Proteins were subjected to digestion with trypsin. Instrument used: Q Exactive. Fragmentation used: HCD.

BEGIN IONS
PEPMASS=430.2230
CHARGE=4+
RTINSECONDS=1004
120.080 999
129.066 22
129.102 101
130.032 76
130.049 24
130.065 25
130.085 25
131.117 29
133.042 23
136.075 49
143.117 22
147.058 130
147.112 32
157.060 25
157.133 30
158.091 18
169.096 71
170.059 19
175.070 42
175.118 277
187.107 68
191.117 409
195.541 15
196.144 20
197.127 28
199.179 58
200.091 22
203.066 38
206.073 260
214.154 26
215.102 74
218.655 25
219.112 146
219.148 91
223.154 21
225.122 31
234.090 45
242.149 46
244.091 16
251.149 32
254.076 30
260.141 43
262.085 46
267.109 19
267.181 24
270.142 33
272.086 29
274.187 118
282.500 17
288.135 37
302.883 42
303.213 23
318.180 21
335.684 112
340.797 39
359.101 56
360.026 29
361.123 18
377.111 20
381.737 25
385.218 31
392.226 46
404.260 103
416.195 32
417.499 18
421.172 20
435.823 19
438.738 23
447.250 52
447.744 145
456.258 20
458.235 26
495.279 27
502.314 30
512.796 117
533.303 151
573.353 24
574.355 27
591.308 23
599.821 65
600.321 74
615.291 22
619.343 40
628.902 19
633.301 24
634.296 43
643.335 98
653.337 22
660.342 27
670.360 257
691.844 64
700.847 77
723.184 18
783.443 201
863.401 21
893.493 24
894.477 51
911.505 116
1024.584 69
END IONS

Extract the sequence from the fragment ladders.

For precursor m/z 430.2230 and charge 4+: neutral mass 1716.863 Da.

y ladder (C-terminus first), start = water + proton (19.018):
y1 175.118: +156.100 = R
y2 303.213: +128.095 = K
y3 404.260: +101.047 = T
y4 533.303: +129.043 = E
y5 670.360: +137.057 = H
y6 783.443: +113.083 = L/I
y7 911.505: +128.062 = Q
y8 1024.584: +113.079 = L/I
Spacing between the final y ion and MH+: 693.29 = a gap that this step does not resolve

b series from the N-terminal end, starting value H+ (1.007):
b2 219.112: +218.105 = possibly A + F (order not shown)
b3 318.180: +99.068 = V

Joining the ladders at b 318.180 and y 1024.584: 376.11 = a gap that this step does not resolve

Combined: <gap 218.105>V<gap 376.11>LQLHETKR. These steps give only the mass of each gap. L is written for L/I.

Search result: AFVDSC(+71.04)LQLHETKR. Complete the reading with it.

Gap 218.105 -> AF (218.106)
Gap 376.11 -> DSC(+71.04) (376.105)
Whole peptide: calculated 1716.862 Da, measured 1716.863.

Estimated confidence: 90%
Assigned peaks:
mz,ion
175.118,y1
303.213,y2
404.260,y3
533.303,y4
670.360,y5
335.684,y5^2
783.443,y6
392.226,y6^2
911.505,y7
456.258,y7^2
1024.584,y8
512.796,y8^2
599.821,y9^2
643.335,y10^2
700.847,y11^2
219.112,b2
318.180,b3
158.091,y1-17
653.337,y5-17
893.493,y7-18
894.477,y7-17
447.250,y7-18^2
447.744,y7-17^2
591.308,y9-17^2
691.844,y11-18^2
191.117,a2
175.070,DS-28 internal
187.107,VD-28 internal
203.066,DS internal
214.154,LQ-28 internal
215.102,VD internal
223.154,LH-28 internal
234.090,SC(+71.04)-28 internal
242.149,LQ internal
251.149,LH internal
260.141,C(+71.04)L-28 internal
262.085,SC(+71.04) internal
267.109,HE internal
288.135,C(+71.04)L internal
359.101,DSC(+71.04)-18 internal
377.111,DSC(+71.04) internal
416.195,C(+71.04)LQ internal
120.080,F immonium
600.321,y9^2 iso1